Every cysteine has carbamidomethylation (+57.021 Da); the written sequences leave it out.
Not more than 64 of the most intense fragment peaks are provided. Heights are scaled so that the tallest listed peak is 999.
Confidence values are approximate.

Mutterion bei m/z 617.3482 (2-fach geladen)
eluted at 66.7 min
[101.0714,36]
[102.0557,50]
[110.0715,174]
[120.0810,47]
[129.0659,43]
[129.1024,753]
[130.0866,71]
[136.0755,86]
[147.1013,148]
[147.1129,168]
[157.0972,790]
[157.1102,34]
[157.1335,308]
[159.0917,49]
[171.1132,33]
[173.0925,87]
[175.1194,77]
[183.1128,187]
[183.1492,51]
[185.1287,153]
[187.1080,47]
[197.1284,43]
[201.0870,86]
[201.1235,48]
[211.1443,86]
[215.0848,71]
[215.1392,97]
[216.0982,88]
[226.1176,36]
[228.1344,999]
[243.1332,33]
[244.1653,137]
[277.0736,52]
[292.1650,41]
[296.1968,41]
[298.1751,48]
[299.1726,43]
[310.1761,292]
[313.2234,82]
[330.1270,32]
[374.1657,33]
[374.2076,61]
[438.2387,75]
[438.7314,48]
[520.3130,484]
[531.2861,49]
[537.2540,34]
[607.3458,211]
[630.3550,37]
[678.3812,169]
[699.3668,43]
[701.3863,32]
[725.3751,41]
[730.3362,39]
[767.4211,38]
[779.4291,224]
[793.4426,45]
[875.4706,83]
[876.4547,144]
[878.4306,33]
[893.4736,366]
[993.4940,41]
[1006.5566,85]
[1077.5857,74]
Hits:
1. GVALNTASPIYK	99%
Modifications: none
Calculated mass: 1232.6765 Da
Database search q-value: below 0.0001
Labelled peaks:
129.1024 a2
130.0866 y1-NH3
136.0755 Y immonium
147.1129 y1
157.0972 b2
157.1335 int AL-CO
171.1132 int VA
173.0925 int TA
183.1492 int PI-CO
185.1287 int AL
211.1443 int PI
216.0982 int NT
228.1344 b3
292.1650 y2-H2O
298.1751 int SPI
299.1726 int ALN
310.1761 y2
374.1657 int NTAS
374.2076 int PIY
438.2387 b5-NH3
438.7314 y8-NH3(2+)
520.3130 y4
607.3458 y5
678.3812 y6
779.4291 y7
875.4706 y8-H2O
876.4547 y8-NH3
893.4736 y8
1006.5566 y9
1077.5857 y10

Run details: Organism: Chlamydomonas reinhardtii. Recorded for this sample: strain: 21gr (CC-1690, mt+); genotype: wild type; material: cilia. The proteins were cleaved with trypsin. Tandem mass spectra were obtained on Q Exactive HF by means of HCD fragmentation.